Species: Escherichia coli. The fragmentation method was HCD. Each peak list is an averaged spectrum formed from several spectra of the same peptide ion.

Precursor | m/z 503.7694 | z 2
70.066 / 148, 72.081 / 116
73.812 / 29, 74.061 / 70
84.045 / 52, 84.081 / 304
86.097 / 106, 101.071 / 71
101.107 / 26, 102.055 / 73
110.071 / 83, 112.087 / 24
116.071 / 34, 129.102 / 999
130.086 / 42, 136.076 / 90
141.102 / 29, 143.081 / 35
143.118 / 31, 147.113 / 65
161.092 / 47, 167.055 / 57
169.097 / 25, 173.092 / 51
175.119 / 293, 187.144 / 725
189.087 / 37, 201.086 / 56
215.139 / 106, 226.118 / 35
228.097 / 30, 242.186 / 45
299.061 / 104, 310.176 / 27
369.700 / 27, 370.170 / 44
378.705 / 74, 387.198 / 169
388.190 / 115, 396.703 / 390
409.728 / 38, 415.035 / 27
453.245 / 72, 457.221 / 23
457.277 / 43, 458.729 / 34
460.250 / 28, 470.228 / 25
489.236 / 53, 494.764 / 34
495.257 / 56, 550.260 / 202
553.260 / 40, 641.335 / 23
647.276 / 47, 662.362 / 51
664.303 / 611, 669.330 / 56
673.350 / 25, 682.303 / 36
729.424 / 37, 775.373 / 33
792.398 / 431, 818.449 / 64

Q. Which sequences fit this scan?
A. TLKNYPDR
How sure: very strong
Other candidates: none close

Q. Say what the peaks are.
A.
187.144 a2
664.303 y5
792.398 y6
396.703 y6^2+
84.081 Imm-K-NH3
175.119 y1
550.260 y4
387.198 y3
70.066 Imm-P
388.190 y6-NH3^2+
86.097 Imm-L/I
215.139 b2
136.076 Imm-Y
453.245 y7^2+
74.061 a1
495.257 prec-NH3^2+
647.276 y5-NH3
242.186 internal LK
370.170 y3-NH3
457.277 b4
494.764 prec-H2O^2+
775.373 y6-NH3
101.107 Imm-K
112.087 Imm-R-NH3

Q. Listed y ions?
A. y1, y3, y4, y5, y6 and y7.

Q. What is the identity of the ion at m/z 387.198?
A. The ion observed at m/z 387.198 is y3. It represents the last 3 residues (PDR), charge 1+.